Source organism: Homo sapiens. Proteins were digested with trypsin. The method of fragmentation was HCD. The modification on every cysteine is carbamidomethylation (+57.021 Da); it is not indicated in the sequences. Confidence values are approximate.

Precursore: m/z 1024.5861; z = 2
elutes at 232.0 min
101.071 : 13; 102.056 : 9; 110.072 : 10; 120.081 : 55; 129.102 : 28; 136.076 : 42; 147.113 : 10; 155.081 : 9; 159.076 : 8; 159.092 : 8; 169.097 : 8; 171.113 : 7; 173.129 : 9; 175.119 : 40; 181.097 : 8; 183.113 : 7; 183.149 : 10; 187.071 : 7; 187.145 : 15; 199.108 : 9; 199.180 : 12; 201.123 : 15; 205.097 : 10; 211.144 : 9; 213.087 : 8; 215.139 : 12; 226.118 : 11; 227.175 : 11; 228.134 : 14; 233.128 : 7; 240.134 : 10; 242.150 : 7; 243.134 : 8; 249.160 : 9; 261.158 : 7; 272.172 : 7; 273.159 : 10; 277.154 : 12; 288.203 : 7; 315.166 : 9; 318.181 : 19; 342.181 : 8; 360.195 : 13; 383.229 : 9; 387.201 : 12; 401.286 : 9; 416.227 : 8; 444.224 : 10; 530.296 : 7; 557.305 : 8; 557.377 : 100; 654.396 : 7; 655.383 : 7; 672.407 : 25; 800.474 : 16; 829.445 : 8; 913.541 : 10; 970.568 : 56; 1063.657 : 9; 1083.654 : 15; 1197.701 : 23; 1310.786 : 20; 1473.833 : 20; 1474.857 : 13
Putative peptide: GSIGFLYLNIGLQN(+0.98)GVLLR (firm)
Modifications: deamidation on N14; Formula: C95H154N24O26; Precursor error: +5.4 ppm; Bonds covered: 13 of 18; Source protein: Splicing factor 3B subunit 3 (SF3B3, Q15393); Position in protein: 658-676; Taxon: Homo sapiens; Observed mass: 2047.158 Da
Peak annotations:
101.071 : 13 "Imm-Q"; 102.056 : 9 "none"; 110.072 : 10 "none"; 120.081 : 55 "Imm-F"; 129.102 : 28 "none"; 136.076 : 42 "Imm-Y"; 147.113 : 10 "none"; 155.081 : 9 "none"; 159.076 : 8 "none"; 159.092 : 8 "none"; 169.097 : 8 "none"; 171.113 : 7 "internal IG"; 173.129 : 9 "internal SI-CO"; 175.119 : 40 "y1"; 181.097 : 8 "none"; 183.113 : 7 "internal SI-H2O"; 183.149 : 10 "none"; 187.071 : 7 "none"; 187.145 : 15 "none"; 199.108 : 9 "none"; 199.180 : 12 "internal LL-CO"; 201.123 : 15 "internal SI"; 205.097 : 10 "internal GF"; 211.144 : 9 "none"; 213.087 : 8 "none"; 215.139 : 12 "none"; 226.118 : 11 "none"; 227.175 : 11 "internal LL"; 228.134 : 14 "internal LN"; 233.128 : 7 "none"; 240.134 : 10 "b3-H2O"; 242.150 : 7 "internal LQ"; 243.134 : 8 "none"; 249.160 : 9 "internal LY-CO"; 261.158 : 7 "internal FL"; 272.172 : 7 "none"; 273.159 : 10 "none"; 277.154 : 12 "internal LY"; 288.203 : 7 "y2"; 315.166 : 9 "b4"; 318.181 : 19 "internal IGF"; 342.181 : 8 "none"; 360.195 : 13 "none"; 383.229 : 9 "none"; 387.201 : 12 "none"; 401.286 : 9 "y3"; 416.227 : 8 "none"; 444.224 : 10 "b5-H2O"; 530.296 : 7 "none"; 557.305 : 8 "b6-H2O"; 557.377 : 100 "y5"; 654.396 : 7 "none"; 655.383 : 7 "y6-NH3"; 672.407 : 25 "y6"; 800.474 : 16 "y7"; 829.445 : 8 "none"; 913.541 : 10 "y8"; 970.568 : 56 "y9"; 1063.657 : 9 "none"; 1083.654 : 15 "y10"; 1197.701 : 23 "y11"; 1310.786 : 20 "y12"; 1473.833 : 20 "y13"; 1474.857 : 13 "none"